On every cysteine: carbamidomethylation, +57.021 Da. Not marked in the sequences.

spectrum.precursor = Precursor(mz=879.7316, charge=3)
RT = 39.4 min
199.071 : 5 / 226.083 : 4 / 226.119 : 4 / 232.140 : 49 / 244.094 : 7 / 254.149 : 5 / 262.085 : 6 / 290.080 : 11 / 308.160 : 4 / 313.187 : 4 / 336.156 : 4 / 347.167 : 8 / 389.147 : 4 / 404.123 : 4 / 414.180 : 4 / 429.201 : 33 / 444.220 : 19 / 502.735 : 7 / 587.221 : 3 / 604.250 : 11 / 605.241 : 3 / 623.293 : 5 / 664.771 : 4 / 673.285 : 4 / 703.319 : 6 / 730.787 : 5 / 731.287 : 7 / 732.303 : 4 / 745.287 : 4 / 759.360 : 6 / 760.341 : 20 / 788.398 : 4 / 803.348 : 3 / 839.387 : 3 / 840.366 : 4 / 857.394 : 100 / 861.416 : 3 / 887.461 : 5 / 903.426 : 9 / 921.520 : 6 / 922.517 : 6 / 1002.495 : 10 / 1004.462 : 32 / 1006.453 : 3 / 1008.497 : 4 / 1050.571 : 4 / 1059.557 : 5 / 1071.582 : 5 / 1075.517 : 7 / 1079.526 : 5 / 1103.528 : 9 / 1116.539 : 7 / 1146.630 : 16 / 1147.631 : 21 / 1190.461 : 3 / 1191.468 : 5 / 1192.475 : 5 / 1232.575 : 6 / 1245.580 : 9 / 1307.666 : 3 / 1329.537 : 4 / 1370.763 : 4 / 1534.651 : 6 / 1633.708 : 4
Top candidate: IKGVTCEDVNECEVFPGVCPN(deam)GR
Est. probability: 99%
Mods: deamidation on N21
Chemical formula: C109H173N31O39S3
Monoisotopic mass: 2636.1669 Da
Precursor mass error: +2.3 ppm
Share of listed intensity explained: 69%
Protein's organism: Homo sapiens
Neutral mass: 2636.173 Da
Residues the ladder does not order: I1-E7, G22-R23
Peak annotations:
mz,ion
232.140,y2
347.167,y3
444.220,y4
604.250,y5
703.319,y6
760.341,y7
857.394,y8
429.201,y8^2
1004.462,y9
502.735,y9^2
1103.528,y10
1232.575,y11
788.398,b7
903.426,b8
1002.495,b9
1116.539,b10
1245.580,b11
623.293,b11^2
1534.651,b13
1633.708,b14
587.221,y5-NH3
840.366,y8-NH3
226.083,int(NE-H2O)
244.094,int(NE)
254.149,int(PGV)
262.085,int(TC)
290.080,int(CE)
389.147,int(CEV)
404.123,int(NEC)
414.180,int(PGVC)

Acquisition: Sample: Homo sapiens. Sample conditions: strain: primary adipose-derived stem cells; medium: StemPro E8 serum- and albumin-free medium; time: 24 h preconditioning; method: nanoUPLC C18 reversed phase, Q Exactive Plus, positive mode, label-free. Cleavage enzyme: trypsin. Precursors were fragmented using HCD.